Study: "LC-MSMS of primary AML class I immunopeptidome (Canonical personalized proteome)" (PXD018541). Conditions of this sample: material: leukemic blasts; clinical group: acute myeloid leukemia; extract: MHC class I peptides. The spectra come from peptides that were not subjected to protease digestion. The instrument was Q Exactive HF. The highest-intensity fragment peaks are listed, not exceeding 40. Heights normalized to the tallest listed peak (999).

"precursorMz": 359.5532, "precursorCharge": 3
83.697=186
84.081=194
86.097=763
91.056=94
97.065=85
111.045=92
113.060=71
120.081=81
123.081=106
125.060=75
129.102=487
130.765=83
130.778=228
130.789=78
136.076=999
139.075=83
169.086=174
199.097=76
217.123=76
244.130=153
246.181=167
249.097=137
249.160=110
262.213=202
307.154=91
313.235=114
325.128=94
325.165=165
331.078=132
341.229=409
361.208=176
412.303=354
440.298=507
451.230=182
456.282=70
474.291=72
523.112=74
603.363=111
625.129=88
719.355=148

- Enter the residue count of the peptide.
  Peptide length = 9 residues.

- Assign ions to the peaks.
  immonium Y	136.076
immonium L/I	86.097
b4	440.298
b3	341.229
a4	412.303
immonium K-NH3	84.081
y3	361.208
y2	246.181
internal DK	244.130
a3	313.235
b5	603.363
y4	474.291
y4-H2O	456.282

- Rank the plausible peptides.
  RLAVYIDKV (confidence 0.99)